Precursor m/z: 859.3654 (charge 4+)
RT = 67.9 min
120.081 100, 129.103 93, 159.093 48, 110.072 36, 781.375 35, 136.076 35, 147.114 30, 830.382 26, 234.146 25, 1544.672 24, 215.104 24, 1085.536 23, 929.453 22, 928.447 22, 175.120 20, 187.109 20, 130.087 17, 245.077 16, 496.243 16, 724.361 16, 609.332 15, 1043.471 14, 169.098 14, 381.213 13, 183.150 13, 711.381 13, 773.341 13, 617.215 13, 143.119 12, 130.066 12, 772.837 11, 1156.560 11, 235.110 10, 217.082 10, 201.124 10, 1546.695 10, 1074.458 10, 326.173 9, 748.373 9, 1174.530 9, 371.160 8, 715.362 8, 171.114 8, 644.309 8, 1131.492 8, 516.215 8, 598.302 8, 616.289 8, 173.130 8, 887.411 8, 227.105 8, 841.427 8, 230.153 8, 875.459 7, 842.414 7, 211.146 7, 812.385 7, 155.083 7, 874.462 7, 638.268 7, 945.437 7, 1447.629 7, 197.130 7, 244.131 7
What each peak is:
imm F: 120.081
y(1)-H2O: 129.103
imm W: 159.093
y(7): 781.375
y(1): 147.114
b(6): 830.382
y(2): 234.146
y(14): 1544.672
b(2): 215.104
b(7): 929.453
y(8): 928.447
a(2): 187.109
y(1)-NH3: 130.087
int. DE: 245.077
y(4): 496.243
y(6): 724.361
y(5): 609.332
y(9): 1043.471
y(3): 381.213
y(14)^2 isotope: 773.341
y(14)^2: 772.837
int. FS: 235.110
int. DT: 217.082
y(10): 1174.530
int. PGTD: 371.160
b(5): 644.309
y(20)^2: 1131.492
b(4): 516.215
int. WDKW: 616.289
y(16)^2: 887.411
int. TK: 230.153
b(6)-H2O: 812.385
int. PG: 155.083
y(13): 1447.629
int. DK: 244.131
First choice: VDWDKWVDEDEEDTKPGTDMDFGDIDFSK
Confidence: 99%
Calculated monoisotopic mass: 3433.4456 Da
Precursor error: -3.8 ppm
Share of listed intensity explained: 67%
Backbone bonds with an ion: 19 of 28
Observed mass: 3433.432 Da
Residues whose order the peaks leave open: V1-D2, W3-D4, D8-E9, D10-D13, T14-K15, G17-D19

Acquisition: The digestion used trypsin. Fragmentation type: HCD.